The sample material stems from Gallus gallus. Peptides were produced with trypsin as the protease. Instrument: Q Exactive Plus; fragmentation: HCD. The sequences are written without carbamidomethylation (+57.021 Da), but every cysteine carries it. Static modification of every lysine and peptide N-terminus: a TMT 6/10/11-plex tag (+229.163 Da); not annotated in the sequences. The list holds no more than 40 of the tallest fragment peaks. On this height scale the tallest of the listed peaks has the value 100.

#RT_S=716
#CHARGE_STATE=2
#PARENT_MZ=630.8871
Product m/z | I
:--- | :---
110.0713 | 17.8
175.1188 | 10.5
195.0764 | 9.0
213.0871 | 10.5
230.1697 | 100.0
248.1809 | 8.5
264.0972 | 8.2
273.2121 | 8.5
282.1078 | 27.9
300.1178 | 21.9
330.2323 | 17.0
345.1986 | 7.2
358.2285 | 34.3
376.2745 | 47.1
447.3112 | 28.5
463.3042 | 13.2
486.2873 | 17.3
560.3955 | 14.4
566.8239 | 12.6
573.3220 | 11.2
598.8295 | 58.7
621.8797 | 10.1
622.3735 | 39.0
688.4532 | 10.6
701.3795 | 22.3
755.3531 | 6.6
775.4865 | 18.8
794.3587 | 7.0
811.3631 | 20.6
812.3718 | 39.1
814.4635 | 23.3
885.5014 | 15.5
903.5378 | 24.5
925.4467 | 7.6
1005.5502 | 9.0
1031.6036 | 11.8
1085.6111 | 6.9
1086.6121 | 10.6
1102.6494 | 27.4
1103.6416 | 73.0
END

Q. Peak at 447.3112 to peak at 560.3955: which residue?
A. A gap of 113.0843 fits leucine or isoleucine (L/I), residue mass 113.0841.

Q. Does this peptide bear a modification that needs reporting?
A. Modifications to report: none.

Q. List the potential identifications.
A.
* QQSQLAK (prob. 99%)

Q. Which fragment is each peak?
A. 376.2745 -> y1, 447.3112 -> y2, 560.3955 -> y3, 688.4532 -> y4, 775.4865 -> y5, 903.5378 -> y6, 358.2285 -> b1, 486.2873 -> b2, 573.3220 -> b3, 701.3795 -> b4, 814.4635 -> b5, 885.5014 -> b6, 330.2323 -> a1, 621.8797 -> prec-H2O(2+), 622.3735 -> prec-NH3(2+), 230.1697 -> cleaved tag

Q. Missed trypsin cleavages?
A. There are none.

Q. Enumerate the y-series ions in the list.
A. y1, y2, y3, y4, y5 and y6.